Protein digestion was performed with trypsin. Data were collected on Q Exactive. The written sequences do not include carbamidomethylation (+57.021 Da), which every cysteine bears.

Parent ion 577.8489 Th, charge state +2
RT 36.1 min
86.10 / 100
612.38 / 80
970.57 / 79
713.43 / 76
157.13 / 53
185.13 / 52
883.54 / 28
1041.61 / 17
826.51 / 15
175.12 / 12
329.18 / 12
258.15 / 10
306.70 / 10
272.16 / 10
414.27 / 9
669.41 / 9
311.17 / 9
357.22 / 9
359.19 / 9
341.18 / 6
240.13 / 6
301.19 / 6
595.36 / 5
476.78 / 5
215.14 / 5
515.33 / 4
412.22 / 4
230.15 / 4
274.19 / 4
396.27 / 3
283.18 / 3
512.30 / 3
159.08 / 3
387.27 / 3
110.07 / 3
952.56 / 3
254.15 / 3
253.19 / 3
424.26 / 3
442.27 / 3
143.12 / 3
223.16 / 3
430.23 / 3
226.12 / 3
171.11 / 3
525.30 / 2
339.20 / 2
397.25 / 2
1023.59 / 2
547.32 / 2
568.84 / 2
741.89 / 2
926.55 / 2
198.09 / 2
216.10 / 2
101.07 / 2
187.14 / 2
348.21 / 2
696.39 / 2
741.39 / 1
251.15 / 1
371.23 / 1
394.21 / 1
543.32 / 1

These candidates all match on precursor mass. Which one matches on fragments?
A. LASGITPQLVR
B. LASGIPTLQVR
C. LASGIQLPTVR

A, sequence LASGITPQLVR.

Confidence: very high
Fragment ions:
* 86.10 = L/I immonium
* 101.07 = Q immonium
* 143.12 = internal GI-CO
* 157.13 = a2
* 159.08 = internal AS
* 171.11 = internal GI
* 175.12 = y1
* 185.13 = b2
* 187.14 = internal IT-CO
* 198.09 = internal ASG-H2O
* 215.14 = internal IT
* 216.10 = internal ASG
* 226.12 = internal PQ
* 240.13 = internal SGI-H2O
* 254.15 = b3-H2O
* 258.15 = internal SGI
* 272.16 = b3
* 274.19 = y2
* 301.19 = a4
* 306.70 = y5++
* 311.17 = b4-H2O
* 329.18 = b4
* 339.20 = internal PQL
* 348.21 = y6-H2O++
* 357.22 = y6++
* 359.19 = internal SGIT
* 387.27 = y3
* 414.27 = a5
* 424.26 = b5-H2O
* 442.27 = b5
* 476.78 = y9-H2O++
* 512.30 = y10-H2O++
* 515.33 = y4
* 525.30 = b6-H2O
* 543.32 = b6
* 568.84 = p-H2O++
* 595.36 = y5-NH3
* 612.38 = y5
* 713.43 = y6
* 826.51 = y7
* 883.54 = y8
* 952.56 = y9-H2O
* 970.57 = y9
* 1023.59 = y10-H2O
* 1041.61 = y10